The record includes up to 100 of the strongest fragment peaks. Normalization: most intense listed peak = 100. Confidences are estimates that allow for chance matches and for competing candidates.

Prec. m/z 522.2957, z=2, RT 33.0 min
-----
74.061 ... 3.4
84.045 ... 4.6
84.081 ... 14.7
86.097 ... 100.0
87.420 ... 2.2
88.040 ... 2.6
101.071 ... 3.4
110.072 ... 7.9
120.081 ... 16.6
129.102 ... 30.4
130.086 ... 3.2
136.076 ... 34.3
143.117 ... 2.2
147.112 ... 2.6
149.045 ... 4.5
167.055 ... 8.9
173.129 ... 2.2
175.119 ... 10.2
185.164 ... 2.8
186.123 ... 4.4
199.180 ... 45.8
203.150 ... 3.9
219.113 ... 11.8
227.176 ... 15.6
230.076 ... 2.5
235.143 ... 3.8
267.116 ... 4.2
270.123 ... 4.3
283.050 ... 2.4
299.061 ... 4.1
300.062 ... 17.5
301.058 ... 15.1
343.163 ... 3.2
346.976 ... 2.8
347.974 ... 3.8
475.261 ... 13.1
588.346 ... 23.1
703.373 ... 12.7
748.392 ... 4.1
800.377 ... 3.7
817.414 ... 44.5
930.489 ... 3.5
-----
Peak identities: y1 +R (175.12), y4 +SNV (475.26), y5 +L (588.35), y6 +D (703.37), y7 +N (817.41), b2 +LL (227.18), a2 (199.18), internal-ND (230.08), internal-LND (343.16), L/I immonium (86.10), D immonium (88.04)
Proposed peptide: LLNDLSNVR, probability 0.99
Mods: none | Precursor mass error: -0.2 ppm | Backbone bonds with an ion: 5 of 8 | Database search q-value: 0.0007 | Source protein: HMG2-induced ER-remodeling protein 1 (HER1, Q12276) | Location: 1234-1242 | Measured neutral mass: 1042.577 Da | Residues whose order the peaks leave open: S6-V8

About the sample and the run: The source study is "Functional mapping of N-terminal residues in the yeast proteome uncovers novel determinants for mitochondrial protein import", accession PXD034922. The sample originates from Saccharomyces cerevisiae. Recorded for this sample: strain: BY4741; material: cells; genotype: ARD1-protein A tagged; treatment: bait Ard1p (NatA); extract: IgG affinity purification of translating ribosomes (sel-TRAP). The sample was digested using trypsin. MS2 spectra: HCD, acquired on Q Exactive.